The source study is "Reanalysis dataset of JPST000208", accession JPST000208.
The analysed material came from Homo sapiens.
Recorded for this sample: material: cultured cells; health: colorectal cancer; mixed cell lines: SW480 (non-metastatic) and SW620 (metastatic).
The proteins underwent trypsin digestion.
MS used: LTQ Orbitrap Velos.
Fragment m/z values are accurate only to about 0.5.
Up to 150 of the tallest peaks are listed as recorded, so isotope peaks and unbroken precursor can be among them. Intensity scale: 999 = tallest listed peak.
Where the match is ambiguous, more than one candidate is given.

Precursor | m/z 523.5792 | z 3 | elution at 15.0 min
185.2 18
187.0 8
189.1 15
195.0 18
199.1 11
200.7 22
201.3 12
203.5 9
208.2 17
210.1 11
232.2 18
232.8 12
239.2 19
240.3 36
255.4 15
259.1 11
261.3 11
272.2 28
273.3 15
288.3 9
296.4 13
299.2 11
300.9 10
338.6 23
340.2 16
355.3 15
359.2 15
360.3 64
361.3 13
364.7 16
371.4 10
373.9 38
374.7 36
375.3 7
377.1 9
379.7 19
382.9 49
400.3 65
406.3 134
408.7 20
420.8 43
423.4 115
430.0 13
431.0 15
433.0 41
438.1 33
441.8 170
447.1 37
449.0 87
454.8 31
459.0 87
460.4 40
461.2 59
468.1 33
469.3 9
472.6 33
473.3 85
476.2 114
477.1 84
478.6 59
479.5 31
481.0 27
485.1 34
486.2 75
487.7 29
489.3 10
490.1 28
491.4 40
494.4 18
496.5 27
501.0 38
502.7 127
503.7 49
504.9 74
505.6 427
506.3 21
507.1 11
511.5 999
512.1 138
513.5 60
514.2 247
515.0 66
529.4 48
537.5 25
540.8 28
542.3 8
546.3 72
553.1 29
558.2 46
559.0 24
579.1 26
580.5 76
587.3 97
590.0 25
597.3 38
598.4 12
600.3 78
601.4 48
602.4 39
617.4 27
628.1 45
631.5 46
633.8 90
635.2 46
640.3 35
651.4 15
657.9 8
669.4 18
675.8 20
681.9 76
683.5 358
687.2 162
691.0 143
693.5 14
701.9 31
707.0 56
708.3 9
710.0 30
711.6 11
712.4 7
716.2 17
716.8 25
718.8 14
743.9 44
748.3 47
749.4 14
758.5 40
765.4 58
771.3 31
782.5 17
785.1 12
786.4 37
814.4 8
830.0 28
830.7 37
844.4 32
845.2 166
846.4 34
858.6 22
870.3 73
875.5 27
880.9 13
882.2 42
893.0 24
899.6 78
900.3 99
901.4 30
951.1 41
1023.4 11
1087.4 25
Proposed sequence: TSTTSSM(ox)VASAEQPR, near certain
Elemental formula: C61H105N19O27S
Monoisotopic mass: 1567.7148 Da
Precursor error: +0.6 ppm
Intensity explained: 14%
Measured neutral mass: 1567.716 Da
Fragment annotation: 400.3 [y(3)] | 406.3 [b(8)(2+)] | 441.8 [b(9)(2+)] | 476.2 [b(10)-18(2+)] | 502.7 [y(9)(2+)] | 529.4 [y(4)] | 600.3 [y(5)] | 687.2 [y(6)] | 691.0 [y(13)(2+)] | 758.5 [y(7)]